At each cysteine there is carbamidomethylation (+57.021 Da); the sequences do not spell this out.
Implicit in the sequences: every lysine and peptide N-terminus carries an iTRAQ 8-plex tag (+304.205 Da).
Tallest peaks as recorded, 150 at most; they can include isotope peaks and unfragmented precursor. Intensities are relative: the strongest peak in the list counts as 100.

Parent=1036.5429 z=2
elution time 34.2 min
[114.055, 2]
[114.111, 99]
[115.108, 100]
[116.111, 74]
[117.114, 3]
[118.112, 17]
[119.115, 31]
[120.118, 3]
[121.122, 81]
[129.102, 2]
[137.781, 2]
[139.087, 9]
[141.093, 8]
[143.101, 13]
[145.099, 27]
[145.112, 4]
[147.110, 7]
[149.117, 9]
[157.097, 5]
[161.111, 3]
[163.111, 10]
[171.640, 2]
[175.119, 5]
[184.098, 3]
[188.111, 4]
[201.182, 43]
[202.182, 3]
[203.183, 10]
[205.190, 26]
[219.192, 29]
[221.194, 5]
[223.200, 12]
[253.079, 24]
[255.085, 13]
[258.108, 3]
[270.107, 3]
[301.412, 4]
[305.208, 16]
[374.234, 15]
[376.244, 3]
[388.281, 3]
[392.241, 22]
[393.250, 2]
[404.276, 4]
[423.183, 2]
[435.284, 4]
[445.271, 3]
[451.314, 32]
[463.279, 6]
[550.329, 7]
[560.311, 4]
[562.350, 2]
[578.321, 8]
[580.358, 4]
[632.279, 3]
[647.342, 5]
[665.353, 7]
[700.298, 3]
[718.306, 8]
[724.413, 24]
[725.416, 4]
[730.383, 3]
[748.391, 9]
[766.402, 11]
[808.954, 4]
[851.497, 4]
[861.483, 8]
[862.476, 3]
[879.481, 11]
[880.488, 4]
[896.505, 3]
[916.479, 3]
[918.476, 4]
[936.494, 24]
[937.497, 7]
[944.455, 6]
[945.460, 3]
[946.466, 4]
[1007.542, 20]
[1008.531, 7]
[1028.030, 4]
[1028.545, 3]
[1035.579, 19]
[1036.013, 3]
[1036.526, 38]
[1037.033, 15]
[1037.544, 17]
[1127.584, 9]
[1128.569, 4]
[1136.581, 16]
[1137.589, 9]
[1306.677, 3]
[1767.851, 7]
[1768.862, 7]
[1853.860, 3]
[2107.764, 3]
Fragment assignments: y1 +K at 451.314; y2 +E at 580.358; y4 +GS at 724.413; y6 +PD at 936.494; y9 +LQE at 1306.677; b1 +S at 392.241; b2 +W at 578.321; b3 +S at 665.353; b4 +T at 766.402; b5 +L at 879.481; b6 +Q at 1007.542; b7 +E at 1136.581; y2-H2O at 562.350; y6-H2O at 918.476; b2-H2O at 560.311; b3-H2O at 647.342; b4-H2O at 748.391; b5-H2O at 861.483; a2 at 550.329; precursor-NH3^2 at 1028.030; int PDG at 270.107; tag reporter at 114.111; tag reporter at 115.108; tag reporter at 116.111; tag reporter at 117.114; tag reporter at 118.112; tag reporter at 119.115; tag reporter at 120.118; tag reporter at 121.122; y4 13C at 725.416; b5 13C at 880.488; y6 13C at 937.497; b7 13C at 1137.589
Peptide call: SWSTLQEPDGSEK
Confidence: very strong, 99%
Modifications: only the fixed ones
Formula: C76[13C]14H142N22[15N]2O31
Mass error: +1.4 ppm
Explained intensity: 56%
Bond coverage: 10 of 12
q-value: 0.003
Species: Penaeus vannamei
Observed mass: 2071.071 Da
Stretches of unproven order: P8-D9, G10-S11

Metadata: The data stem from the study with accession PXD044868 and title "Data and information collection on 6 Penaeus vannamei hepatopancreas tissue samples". The sample is from Penaeus vannamei. Sample conditions: material: hepatopancreas; treatment: white spot syndrome virus infection; time: 12 h post infection. Protein digestion was performed with trypsin. MS instrument: Q Exactive HF.